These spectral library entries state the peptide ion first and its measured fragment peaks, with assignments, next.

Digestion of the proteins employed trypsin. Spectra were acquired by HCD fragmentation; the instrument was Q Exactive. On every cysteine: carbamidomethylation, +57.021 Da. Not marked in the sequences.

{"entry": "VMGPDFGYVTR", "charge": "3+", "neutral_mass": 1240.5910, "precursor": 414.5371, "peaks": [[103.055, 3], [104.053, 4, "immonium M"], [107.050, 1], [110.097, 3], [115.087, 2], [119.049, 3], [120.081, 100, "immonium F"], [127.087, 11, "int(GP-28)"], [129.102, 10], [135.081, 2], [136.076, 72, "immonium Y"], [144.077, 3], [147.113, 2], [155.082, 9, "int(GP)"], [155.118, 23], [158.092, 3, "y1-17"], [162.004, 6], [163.111, 3], [173.129, 3, "int(VT-28)"], [175.119, 24, "y1"], [178.054, 3], [183.149, 2], [185.092, 3, "int(PD-28)"], [188.121, 2, "y3^2"], [189.069, 2, "int(MG)"], [193.097, 12, "int(GY-28)"], [198.124, 2], [201.124, 5, "int(VT)"], [203.121, 23, "a2"], [210.025, 2], [213.087, 13, "int(PD)"], [217.064, 2], [219.135, 3], [221.092, 4, "int(GY)"], [226.119, 1], [228.146, 4], [230.113, 2], [231.116, 8, "b2"], [235.145, 6], [258.156, 2, "y2-18"], [259.141, 12, "y2-17"], [261.155, 4], [270.108, 34, "int(GPD)"], [276.167, 30, "y2"], [288.138, 7, "b3"], [320.162, 2, "int(GYV)"], [340.196, 2], [353.328, 1], [354.275, 6], [357.226, 1, "y3-18"], [358.208, 2, "y3-17"], [359.908, 1], [360.156, 2, "int(PDF)"], [373.192, 2], [375.235, 58, "y3"], [389.180, 3], [399.167, 3], [401.149, 10, "int(MGPD)"], [417.175, 3, "int(GPDF)"], [417.845, 2], [455.195, 5], [456.191, 2], [472.221, 2, "a5"], [473.265, 2], [474.197, 2], [474.269, 2], [482.208, 3, "b5-18"], [500.218, 17, "b5"], [512.213, 2], [513.341, 3], [538.298, 30, "y4"], [566.262, 1], [587.291, 2], [588.294, 4], [595.320, 45, "y5"], [605.232, 2], [612.409, 3], [686.296, 2, "b7-18"], [705.317, 2], [714.321, 2], [742.391, 14, "y6"], [743.383, 4], [839.408, 2, "y7-18"], [857.413, 10, "y7"], [1011.464, 2]]}
Certainty: confident, 99%

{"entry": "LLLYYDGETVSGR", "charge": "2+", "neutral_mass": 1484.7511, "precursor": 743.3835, "peaks": [[136.076, 30, "immonium Y"], [158.093, 2, "y1-17"], [175.119, 4, "y1"], [176.020, 2], [178.054, 2], [199.181, 69, "a2"], [210.026, 4], [227.176, 100, "b2"], [232.140, 3, "y2"], [249.160, 26, "int(LY-28)"], [277.154, 15, "int(LY)"], [279.096, 2, "int(YD)"], [295.237, 4], [299.139, 7, "int(YY-28)"], [302.145, 2, "y3-17"], [319.174, 10, "y3"], [327.134, 3, "int(YY)"], [327.846, 1], [340.260, 23, "b3"], [345.218, 4], [385.137, 1], [390.240, 7, "int(LLY)"], [396.098, 1], [418.242, 6, "y4"], [440.218, 6, "int(LYY)"], [442.161, 2, "int(YYD)"], [458.303, 2], [465.162, 1, "int(YDGE)"], [475.329, 3, "a4"], [484.202, 2], [503.327, 2, "b4"], [519.290, 15, "y5"], [525.304, 2], [555.245, 1, "int(LYYD)"], [647.269, 1], [648.332, 5, "y6"], [687.339, 2, "y7-18"], [705.353, 64, "y7"], [802.367, 3, "y8-18"], [820.380, 54, "y8"], [939.426, 1], [941.425, 1], [965.428, 4, "y9-18"], [983.443, 97, "y9"], [1098.662, 2], [1128.493, 3, "y10-18"], [1129.485, 3, "y10-17"], [1146.506, 84, "y10"], [1241.580, 2, "y11-18"], [1259.590, 50, "y11"], [1372.661, 4], [1373.681, 2]]}
Certainty: confident, 99%

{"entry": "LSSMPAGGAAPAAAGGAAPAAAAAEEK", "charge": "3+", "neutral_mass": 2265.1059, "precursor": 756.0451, "peaks": [[108.551, 5], [115.087, 7], [115.553, 5], [119.591, 5], [129.065, 6], [129.103, 6, "y1-18"], [136.430, 5], [141.066, 5], [141.102, 14], [147.113, 6, "y1"], [169.097, 20], [178.053, 10], [183.113, 7, "b2-18"], [186.087, 20, "int(AGG)"], [201.124, 7, "b2"], [210.025, 14], [228.134, 19], [240.134, 27, "int(AAP)"], [244.094, 7], [252.136, 5], [257.125, 8, "int(AGGA)"], [260.123, 9], [261.155, 6], [270.144, 18, "b3-18"], [288.117, 15], [288.156, 14, "b3"], [311.172, 15, "int(AAPA)"], [328.161, 7], [343.196, 5], [354.177, 8, "int(PAGGA)"], [357.176, 6], [359.204, 7], [368.190, 5, "int(PAAAG)"], [382.207, 14, "int(PAAAA)"], [383.203, 6], [401.196, 15], [419.195, 7, "b4"], [425.214, 17, "int(PAGGAA)"], [429.222, 26, "y9^2"], [453.246, 10, "int(PAAAAA)"], [470.730, 15], [471.226, 8], [476.232, 12, "y4"], [496.255, 14], [540.077, 5], [541.767, 17], [547.269, 11, "y5"], [577.288, 15], [578.327, 7], [582.285, 9], [593.308, 7], [605.804, 6], [606.297, 8], [618.305, 7, "y6"], [664.337, 8], [679.378, 8], [689.341, 13, "y7"], [711.331, 9], [760.376, 13, "y8"], [796.417, 6], [811.402, 8], [825.391, 7, "b10-18"], [839.429, 8, "y9-18"], [843.394, 16, "b10"], [849.417, 7], [857.435, 100, "y9"], [928.467, 21, "y10"], [997.502, 17], [1011.484, 17, "b12"], [1025.519, 9], [1026.534, 11], [1056.523, 8, "y12"], [1082.532, 12, "b13"], [1110.583, 15], [1113.547, 19, "y13"], [1154.566, 8], [1284.599, 8]]}
Certainty: confident, 99%

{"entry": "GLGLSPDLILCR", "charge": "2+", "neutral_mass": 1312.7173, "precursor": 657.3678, "peaks": [[108.704, 7], [125.557, 7], [135.046, 8], [135.991, 7], [136.076, 8], [140.805, 7], [143.118, 47, "a2"], [163.111, 11], [171.113, 19, "b2"], [176.019, 9], [178.053, 45], [203.676, 9], [205.120, 8], [210.026, 67], [212.020, 11], [213.088, 7, "int(PD)"], [228.134, 29, "b3"], [258.145, 10, "int(GLS)"], [270.250, 7], [297.155, 9], [313.225, 11], [315.167, 12], [400.252, 8], [418.329, 9], [418.394, 7], [443.747, 9, "y7^2"], [444.250, 9, "y7^2 M+1"], [448.234, 9, "y3"], [624.147, 7], [674.405, 36, "y5"], [789.431, 10, "y6"], [847.493, 8], [886.482, 100, "y7"], [973.509, 79, "y8"], [1143.621, 27, "y10"]]}
Certainty: confident, 99%

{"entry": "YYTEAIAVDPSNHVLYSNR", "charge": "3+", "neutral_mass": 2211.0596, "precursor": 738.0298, "peaks": [[119.049, 5], [120.081, 10], [126.184, 5], [128.100, 6], [129.103, 7], [136.076, 100, "immonium Y"], [136.924, 5], [147.242, 6], [153.497, 6], [157.134, 10, "int(AI-28)"], [169.097, 11], [171.113, 14, "int(AV)"], [173.129, 13], [175.119, 14, "y1"], [178.053, 11], [179.035, 6], [185.129, 12, "int(AI)"], [185.166, 16, "int(VL-28)"], [188.290, 6], [192.832, 7], [199.108, 11], [201.088, 10, "int(EA)"], [201.125, 8], [210.026, 24], [213.085, 6, "int(DP)"], [213.161, 9, "int(VL)"], [231.098, 21, "int(TE)"], [242.901, 5], [256.167, 7, "int(AIA)"], [265.121, 8, "int(YT)"], [270.144, 30], [282.183, 7], [299.139, 52, "a2"], [302.135, 17, "int(TEA)"], [303.411, 7], [327.136, 16, "b2"], [355.235, 7, "int(AIAV)"], [376.194, 10, "y3"], [385.209, 8, "int(EAIA)"], [428.182, 7, "b3"], [444.740, 8, "y7^2"], [539.257, 12, "y4"], [561.645, 6], [588.298, 6], [593.801, 58, "y10^2"], [651.317, 12, "y11^2"], [652.339, 26, "y5"], [687.331, 9], [700.850, 8, "y12^2"], [735.347, 15], [736.362, 20, "y13^2"], [751.409, 12, "y6"], [776.353, 8], [792.909, 8, "y14^2"], [793.397, 8], [876.425, 8], [888.471, 9, "y7"], [964.412, 15], [1075.448, 9], [1089.539, 8, "y9"], [1092.481, 36], [1186.597, 46, "y10"], [1205.561, 13], [1276.582, 16], [1301.628, 20, "y11"]]}
Certainty: confident, 99%